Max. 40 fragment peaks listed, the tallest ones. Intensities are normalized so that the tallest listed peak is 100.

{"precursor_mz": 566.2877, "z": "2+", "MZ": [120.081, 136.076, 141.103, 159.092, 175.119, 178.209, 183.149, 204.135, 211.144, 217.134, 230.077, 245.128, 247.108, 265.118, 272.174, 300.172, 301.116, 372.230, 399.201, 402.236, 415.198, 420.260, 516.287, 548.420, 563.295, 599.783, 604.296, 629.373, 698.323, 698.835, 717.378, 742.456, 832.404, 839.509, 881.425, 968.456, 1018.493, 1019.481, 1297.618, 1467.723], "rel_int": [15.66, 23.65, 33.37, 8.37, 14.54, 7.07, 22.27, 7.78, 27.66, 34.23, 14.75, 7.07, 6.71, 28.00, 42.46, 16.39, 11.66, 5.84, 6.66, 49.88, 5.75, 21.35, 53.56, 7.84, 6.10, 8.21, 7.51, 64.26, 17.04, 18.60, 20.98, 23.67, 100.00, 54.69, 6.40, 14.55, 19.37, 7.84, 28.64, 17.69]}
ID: IWDLSDPTGK (high)
PTMs: none | Elemental formula: C51H78N12O17 | Error: +0.1 ppm | Backbone bonds with an ion: 6 of 9 | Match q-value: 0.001 | Measured neutral mass: 1130.561 Da
What each peak is: y8 = 832.40; y4 = 402.24; a2 = 272.17; y7 = 717.38; y9 = 1018.49; b2 = 300.17; imm W = 159.09; y2 = 204.14; y6 = 604.30; b3 = 415.20

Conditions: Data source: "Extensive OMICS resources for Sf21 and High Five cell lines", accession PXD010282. The study covers Spodoptera frugiperda and Trichoplusia ni. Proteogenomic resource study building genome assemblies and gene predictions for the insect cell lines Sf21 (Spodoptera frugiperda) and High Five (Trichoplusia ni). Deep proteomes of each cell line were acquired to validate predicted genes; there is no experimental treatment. Experimental condition: strain: High Five; material: cells; extract: tryptic peptides, high pH reversed-phase prefractionated; method: MaxQuant Andromeda peak list, HCD FTMS. Protease: trypsin. Fragment peaks have been charge-reduced to 1+ wherever their charge could be determined.